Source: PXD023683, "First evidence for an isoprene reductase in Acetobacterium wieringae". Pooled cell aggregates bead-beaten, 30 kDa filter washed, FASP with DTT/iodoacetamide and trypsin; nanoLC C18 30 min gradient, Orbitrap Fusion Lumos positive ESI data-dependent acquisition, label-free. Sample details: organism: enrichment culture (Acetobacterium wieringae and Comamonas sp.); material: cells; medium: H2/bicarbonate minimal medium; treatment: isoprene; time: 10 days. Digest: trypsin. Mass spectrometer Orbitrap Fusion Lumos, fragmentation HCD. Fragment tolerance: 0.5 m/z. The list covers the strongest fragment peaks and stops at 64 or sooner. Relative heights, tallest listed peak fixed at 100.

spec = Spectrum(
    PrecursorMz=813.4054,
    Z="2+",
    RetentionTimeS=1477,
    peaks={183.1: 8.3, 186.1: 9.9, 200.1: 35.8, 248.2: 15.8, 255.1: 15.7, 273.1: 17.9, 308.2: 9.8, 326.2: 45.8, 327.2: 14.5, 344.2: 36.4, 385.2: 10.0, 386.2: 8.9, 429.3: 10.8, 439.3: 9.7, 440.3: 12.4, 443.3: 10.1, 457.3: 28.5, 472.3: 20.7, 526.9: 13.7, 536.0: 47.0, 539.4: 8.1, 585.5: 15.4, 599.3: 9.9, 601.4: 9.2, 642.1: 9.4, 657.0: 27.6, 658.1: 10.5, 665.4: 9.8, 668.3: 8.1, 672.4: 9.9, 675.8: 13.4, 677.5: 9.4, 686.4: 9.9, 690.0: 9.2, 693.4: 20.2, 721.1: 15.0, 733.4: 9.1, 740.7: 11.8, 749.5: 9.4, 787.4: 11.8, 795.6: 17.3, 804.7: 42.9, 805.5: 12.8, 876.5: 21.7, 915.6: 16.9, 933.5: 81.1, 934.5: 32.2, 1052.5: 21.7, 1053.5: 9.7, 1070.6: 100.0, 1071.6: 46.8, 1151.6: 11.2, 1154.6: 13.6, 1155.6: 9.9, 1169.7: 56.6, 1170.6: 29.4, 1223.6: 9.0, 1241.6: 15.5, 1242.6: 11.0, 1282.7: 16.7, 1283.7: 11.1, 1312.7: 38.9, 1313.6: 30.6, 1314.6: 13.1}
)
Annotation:
y2+	248.2
y3+	385.2
y4+	472.3
y5+	601.4
y6+	672.4
y8+	876.5
y9+	933.5
y10+	1070.6
y10++	536.0
y11+	1169.7
y11++	585.5
y12+	1282.7
y12++	642.1
y13++	677.5
y14++	721.1
b2+	186.1
b3+	273.1
b4+	344.2
b5+	457.3
b7+	693.4
b12+	1154.6
b13+	1241.6
b14++	690.0
y10-H2O+	1052.5
y11-H2O+	1151.6
b3-H2O+	255.1
b4-H2O+	326.2
b5-H2O+	439.3
b5-NH3+	440.3
b6-NH3+	539.4
b8-NH3+	733.4
b13-H2O+	1223.6
a5+	429.3
a7+	665.4
parent-H2O++	804.7
y9+ iso1	934.5
y10+ iso1	1071.6
b12+ iso1	1155.6
y11+ iso1	1170.6
b13+ iso1	1242.6
y12+ iso1	1283.7
Match: ANSAIVHGGFAESHTK (0.99)
Theoretical neutral mass: 1624.7958 Da
Error: +0.3 ppm
Bonds covered: 12 of 15
Residues whose order the peaks leave open: A1-N2, G9-F10, T15-K16